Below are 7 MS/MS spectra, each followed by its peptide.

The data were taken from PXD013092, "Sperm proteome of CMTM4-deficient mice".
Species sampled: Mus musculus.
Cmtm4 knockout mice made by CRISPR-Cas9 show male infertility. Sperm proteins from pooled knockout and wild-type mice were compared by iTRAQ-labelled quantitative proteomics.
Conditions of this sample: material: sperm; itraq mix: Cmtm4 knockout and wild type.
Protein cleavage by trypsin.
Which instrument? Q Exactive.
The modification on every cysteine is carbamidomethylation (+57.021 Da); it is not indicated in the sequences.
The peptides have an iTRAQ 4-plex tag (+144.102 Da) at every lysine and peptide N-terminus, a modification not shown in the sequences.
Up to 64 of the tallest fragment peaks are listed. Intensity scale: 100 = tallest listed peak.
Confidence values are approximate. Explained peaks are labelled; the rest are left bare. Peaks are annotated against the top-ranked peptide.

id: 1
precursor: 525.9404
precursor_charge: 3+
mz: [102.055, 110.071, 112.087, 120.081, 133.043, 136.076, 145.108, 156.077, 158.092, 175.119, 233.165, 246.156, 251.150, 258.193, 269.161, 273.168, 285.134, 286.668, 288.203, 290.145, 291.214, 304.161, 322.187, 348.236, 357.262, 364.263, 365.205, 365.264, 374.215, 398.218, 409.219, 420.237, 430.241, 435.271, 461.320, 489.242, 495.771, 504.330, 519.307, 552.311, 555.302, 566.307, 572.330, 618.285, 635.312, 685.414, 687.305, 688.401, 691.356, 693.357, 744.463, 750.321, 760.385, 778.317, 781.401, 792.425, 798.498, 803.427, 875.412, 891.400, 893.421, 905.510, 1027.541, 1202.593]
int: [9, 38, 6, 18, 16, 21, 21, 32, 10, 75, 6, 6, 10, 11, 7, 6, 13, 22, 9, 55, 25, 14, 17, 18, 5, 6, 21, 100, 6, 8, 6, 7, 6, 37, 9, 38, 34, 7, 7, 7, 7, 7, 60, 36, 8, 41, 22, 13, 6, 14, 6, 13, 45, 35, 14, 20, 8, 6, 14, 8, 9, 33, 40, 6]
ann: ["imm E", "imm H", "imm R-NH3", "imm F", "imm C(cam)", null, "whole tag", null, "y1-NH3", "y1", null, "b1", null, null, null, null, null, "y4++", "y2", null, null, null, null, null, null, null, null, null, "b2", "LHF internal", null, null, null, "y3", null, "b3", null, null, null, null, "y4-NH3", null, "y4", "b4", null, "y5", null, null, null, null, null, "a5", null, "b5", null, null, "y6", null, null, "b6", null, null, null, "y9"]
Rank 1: TQDECILHFLR (high)
Theoretical neutral mass: 1574.7997 Da
Bond coverage: 10 of 10
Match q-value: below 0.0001

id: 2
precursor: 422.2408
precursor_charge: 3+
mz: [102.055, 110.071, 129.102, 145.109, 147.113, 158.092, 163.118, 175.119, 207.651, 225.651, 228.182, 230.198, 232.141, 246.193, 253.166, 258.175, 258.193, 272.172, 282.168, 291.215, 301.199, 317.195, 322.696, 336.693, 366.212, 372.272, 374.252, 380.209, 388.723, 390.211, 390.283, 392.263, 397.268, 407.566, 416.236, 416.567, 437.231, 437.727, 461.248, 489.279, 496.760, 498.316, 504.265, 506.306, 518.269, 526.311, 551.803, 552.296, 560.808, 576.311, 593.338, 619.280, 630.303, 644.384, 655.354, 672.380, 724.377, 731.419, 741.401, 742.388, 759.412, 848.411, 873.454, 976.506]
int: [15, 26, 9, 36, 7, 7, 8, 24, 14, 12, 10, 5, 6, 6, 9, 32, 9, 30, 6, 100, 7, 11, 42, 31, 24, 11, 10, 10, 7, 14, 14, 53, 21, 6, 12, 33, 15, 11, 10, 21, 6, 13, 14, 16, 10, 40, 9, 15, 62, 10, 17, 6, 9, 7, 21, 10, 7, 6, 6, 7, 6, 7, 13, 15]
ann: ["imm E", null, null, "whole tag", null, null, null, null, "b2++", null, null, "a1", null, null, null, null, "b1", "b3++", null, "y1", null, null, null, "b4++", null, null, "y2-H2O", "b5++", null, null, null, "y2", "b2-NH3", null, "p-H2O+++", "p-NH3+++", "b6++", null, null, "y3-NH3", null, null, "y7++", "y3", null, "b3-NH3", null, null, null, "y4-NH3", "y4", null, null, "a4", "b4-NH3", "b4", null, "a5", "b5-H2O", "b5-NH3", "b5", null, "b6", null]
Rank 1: IREESNTK (high)
Theoretical neutral mass: 1263.7026 Da
Bond coverage: 7 of 7
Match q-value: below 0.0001

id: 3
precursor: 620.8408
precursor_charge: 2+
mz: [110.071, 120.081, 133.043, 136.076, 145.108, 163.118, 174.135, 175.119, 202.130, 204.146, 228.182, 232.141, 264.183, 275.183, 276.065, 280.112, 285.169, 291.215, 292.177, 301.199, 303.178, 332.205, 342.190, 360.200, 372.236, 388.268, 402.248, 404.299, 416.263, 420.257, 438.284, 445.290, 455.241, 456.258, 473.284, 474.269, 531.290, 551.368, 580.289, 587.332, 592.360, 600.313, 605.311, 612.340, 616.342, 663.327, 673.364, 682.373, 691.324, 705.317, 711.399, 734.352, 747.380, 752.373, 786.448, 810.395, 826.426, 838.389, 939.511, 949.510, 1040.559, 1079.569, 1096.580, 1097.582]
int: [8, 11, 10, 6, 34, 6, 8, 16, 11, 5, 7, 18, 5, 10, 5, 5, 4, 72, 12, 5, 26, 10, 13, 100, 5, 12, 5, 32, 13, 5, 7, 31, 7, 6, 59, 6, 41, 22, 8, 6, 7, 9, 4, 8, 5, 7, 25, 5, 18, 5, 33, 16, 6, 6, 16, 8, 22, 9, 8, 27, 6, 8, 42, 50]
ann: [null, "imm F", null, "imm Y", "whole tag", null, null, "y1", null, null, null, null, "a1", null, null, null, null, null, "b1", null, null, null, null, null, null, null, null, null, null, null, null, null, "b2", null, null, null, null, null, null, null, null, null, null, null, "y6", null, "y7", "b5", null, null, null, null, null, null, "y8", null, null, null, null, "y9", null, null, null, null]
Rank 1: FYLGGPTSVR (fairly high)
Theoretical neutral mass: 1239.6734 Da
Bond coverage: 6 of 9
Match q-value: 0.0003

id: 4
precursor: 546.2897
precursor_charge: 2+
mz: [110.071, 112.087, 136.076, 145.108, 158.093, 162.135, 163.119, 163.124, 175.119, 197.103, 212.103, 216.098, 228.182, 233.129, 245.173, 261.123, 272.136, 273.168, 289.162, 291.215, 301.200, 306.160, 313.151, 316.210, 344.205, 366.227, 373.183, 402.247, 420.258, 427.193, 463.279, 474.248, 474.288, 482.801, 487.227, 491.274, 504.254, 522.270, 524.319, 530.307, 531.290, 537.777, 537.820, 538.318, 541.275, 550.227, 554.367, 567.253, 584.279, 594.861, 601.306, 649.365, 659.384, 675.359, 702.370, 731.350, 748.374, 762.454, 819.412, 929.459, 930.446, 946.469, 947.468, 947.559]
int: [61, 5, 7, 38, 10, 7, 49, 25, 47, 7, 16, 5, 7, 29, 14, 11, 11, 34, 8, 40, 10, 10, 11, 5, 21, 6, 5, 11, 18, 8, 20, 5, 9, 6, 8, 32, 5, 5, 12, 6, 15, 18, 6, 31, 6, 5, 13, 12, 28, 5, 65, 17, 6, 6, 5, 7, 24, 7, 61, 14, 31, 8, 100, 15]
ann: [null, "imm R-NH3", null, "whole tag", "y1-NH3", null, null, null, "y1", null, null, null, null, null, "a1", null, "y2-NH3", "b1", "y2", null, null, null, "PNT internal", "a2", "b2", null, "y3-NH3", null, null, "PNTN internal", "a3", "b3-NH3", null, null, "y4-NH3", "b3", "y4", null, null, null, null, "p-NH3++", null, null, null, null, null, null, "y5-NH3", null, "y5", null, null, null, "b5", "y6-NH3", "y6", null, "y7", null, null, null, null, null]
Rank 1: QAFPNTNR (high)
Theoretical neutral mass: 1090.5641 Da
Bond coverage: 7 of 7
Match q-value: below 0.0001

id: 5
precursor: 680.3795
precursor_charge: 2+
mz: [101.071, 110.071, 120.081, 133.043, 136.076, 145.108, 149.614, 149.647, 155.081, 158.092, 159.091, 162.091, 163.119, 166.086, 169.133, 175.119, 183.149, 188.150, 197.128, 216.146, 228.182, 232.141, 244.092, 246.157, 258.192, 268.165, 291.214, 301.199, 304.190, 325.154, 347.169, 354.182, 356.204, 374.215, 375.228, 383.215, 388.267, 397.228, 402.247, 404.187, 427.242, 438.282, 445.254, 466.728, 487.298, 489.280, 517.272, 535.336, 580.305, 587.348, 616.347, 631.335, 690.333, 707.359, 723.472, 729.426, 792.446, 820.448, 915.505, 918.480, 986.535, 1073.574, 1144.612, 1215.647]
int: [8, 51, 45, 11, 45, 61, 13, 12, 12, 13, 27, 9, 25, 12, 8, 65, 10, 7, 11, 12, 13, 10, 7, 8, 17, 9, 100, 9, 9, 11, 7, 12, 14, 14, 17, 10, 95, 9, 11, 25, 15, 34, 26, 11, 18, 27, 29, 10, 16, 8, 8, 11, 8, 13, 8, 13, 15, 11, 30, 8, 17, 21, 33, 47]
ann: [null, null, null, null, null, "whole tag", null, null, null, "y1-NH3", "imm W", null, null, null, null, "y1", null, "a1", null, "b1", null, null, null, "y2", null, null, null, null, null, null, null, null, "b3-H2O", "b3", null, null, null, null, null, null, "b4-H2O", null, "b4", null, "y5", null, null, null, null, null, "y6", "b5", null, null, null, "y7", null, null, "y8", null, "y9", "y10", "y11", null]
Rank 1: AASAWLEAGLAR (high)
Theoretical neutral mass: 1358.7428 Da
Bond coverage: 9 of 11
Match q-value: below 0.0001

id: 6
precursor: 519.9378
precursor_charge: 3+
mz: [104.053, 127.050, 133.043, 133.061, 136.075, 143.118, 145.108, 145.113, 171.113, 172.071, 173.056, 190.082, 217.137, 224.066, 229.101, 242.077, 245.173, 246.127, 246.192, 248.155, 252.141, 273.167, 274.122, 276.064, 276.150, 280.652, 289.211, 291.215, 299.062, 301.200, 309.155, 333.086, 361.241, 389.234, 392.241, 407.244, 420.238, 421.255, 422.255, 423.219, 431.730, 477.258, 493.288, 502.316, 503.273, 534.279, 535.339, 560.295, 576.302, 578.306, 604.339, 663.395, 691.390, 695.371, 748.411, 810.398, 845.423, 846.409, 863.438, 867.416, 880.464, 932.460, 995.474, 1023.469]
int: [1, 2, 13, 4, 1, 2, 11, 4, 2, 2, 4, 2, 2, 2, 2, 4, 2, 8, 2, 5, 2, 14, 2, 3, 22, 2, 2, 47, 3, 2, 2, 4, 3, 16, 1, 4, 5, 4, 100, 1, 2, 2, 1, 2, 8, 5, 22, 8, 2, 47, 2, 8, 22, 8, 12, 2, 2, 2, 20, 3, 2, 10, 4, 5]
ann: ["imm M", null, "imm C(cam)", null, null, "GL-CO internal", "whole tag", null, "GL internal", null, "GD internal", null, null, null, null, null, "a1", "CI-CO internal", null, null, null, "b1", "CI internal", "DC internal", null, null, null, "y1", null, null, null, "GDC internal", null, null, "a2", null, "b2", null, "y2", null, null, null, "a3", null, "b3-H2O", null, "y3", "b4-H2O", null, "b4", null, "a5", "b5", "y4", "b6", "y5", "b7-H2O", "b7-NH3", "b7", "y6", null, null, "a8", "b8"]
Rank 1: QFTGLGDCIMK (high)
Theoretical neutral mass: 1556.7935 Da
Bond coverage: 9 of 10
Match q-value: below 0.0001

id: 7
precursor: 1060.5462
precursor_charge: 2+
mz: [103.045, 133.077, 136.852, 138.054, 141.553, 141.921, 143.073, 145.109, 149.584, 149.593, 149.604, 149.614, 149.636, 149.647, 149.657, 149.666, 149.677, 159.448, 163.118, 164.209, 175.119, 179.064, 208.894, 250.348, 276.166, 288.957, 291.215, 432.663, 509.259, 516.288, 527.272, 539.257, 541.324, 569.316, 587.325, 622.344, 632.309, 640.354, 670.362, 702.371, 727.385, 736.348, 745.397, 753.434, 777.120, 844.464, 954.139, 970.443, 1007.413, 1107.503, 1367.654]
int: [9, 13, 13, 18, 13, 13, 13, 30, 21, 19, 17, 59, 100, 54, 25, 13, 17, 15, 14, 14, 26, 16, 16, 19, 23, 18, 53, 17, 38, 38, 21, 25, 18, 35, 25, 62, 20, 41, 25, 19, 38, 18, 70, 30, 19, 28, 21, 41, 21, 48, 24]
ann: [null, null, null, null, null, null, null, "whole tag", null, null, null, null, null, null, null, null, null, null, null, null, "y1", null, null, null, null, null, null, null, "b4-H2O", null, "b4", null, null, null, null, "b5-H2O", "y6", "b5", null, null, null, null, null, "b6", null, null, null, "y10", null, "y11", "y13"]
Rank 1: HSASLIFLHGSGHSGQGQR (fairly high)
Theoretical neutral mass: 2119.0793 Da
Bond coverage: 7 of 18
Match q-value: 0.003